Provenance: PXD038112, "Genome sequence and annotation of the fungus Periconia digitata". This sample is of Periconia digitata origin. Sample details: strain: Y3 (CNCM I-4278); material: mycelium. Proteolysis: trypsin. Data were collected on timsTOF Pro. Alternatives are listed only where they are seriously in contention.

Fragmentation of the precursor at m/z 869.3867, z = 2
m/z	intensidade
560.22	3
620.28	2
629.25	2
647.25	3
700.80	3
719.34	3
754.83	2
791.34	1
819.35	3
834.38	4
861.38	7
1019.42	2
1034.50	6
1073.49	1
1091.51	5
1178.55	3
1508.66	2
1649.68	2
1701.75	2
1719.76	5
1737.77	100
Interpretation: TQNSESGSLDVDQETK [probable, 90%]
PTMs: none | Theoretical neutral mass: 1736.7701 Da | Precursor mass error: -6.5 ppm | Share of listed intensity explained: 85% | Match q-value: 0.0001 | Protein: 40S ribosomal protein S17 (PDIGIT_LOCUS10593, A0A9W4UMB0) | Measured neutral mass: 1736.759 Da | Peptide ends: one end was not made by the enzyme
Matched peaks:
560.22 → b5
620.28 → y5
629.25 → b6-H2O
647.25 → b6
719.34 → y6
754.83 → y14²⁺
834.38 → y7
1019.42 → b10
1034.50 → y9
1073.49 → y10-H2O
1091.51 → y10
1178.55 → y11
1508.66 → y14
1737.77 → precursor